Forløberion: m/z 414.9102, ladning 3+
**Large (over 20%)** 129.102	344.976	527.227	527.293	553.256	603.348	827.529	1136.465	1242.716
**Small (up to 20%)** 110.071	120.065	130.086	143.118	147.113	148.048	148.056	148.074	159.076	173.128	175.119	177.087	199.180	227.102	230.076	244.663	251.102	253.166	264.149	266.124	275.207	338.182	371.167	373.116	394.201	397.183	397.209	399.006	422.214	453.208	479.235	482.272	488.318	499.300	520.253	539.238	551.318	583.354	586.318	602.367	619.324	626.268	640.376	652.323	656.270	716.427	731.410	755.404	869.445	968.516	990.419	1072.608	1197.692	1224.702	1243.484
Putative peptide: LRAE[+57.0215]IDNVKK, probability 0.75
Precursor neutral mass: 1241.709 Da
Marked peaks: 147.113 -> y1 | 275.207 -> y2 | 488.318 -> y4 | 244.663 -> y4²⁺ | 603.348 -> y5 | 716.427 -> y6 | 527.293 -> b4 | 264.149 -> b4²⁺ | 640.376 -> b5 | 755.404 -> b6 | 869.445 -> b7 | 968.516 -> b8 | 129.102 -> y1-H2O | 130.086 -> y1-NH3 | 586.318 -> y5-NH3 | 253.166 -> b2-NH3 | 499.300 -> a4 | 1242.716 -> precursor

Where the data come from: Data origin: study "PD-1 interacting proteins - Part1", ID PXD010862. Sample from Mus musculus. Experimental condition: material: CD4+ effector T cells; extract: Strep-Tactin affinity purification of PD-1 complexes. Peptides were produced with trypsin as the protease. These spectra were measured on Orbitrap Fusion Lumos. Charge deconvolution was applied to those fragments whose charge was readable.